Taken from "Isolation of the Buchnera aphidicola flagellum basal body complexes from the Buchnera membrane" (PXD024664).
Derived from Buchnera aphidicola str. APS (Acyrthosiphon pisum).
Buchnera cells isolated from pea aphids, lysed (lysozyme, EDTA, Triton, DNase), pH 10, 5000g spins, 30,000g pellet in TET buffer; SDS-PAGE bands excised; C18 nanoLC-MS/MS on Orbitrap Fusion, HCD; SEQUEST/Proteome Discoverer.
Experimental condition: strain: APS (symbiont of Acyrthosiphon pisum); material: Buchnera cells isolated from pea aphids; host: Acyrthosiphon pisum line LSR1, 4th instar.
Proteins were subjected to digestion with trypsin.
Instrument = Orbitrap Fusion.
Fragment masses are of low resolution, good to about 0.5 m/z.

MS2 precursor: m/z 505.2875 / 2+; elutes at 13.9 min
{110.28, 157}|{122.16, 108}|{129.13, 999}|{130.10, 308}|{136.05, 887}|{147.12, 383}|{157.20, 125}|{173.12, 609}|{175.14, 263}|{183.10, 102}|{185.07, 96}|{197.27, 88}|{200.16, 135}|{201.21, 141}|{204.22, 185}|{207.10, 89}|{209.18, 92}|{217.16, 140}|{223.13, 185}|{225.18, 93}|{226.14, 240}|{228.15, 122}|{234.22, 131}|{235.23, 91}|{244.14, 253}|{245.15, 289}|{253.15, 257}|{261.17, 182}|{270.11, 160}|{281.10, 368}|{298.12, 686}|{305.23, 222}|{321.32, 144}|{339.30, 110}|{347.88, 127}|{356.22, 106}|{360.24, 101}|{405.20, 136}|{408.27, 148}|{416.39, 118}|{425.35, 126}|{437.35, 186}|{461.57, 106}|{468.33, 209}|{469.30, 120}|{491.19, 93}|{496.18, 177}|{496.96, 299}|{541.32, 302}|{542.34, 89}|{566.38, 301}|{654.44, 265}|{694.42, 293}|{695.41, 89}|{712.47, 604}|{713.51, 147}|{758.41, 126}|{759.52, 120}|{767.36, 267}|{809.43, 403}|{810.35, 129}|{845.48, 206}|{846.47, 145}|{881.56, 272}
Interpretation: KNIIGYSSK, probability 99%
Calculated monoisotopic mass: 1008.5604 Da
Precursor error: +0.1 ppm
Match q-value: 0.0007
From protein: Phosphoserine aminotransferase (serC, P57397)
Location: 211-219
Order not shown by the fragments: G5-Y6
Peak labels: 147.12: y1, 234.22: y2, 321.32: y3, 541.32: y5, 654.44: y6, 767.36: y7, 881.56: y8, 356.22: b3, 129.13: y1-H2O, 217.16: y2-NH3, 225.18: b2-H2O, 226.14: b2-NH3, 339.30: b3-NH3, 758.41: b7-H2O, 845.48: b8-H2O, 136.05: Imm-Y, 542.34: y5 iso1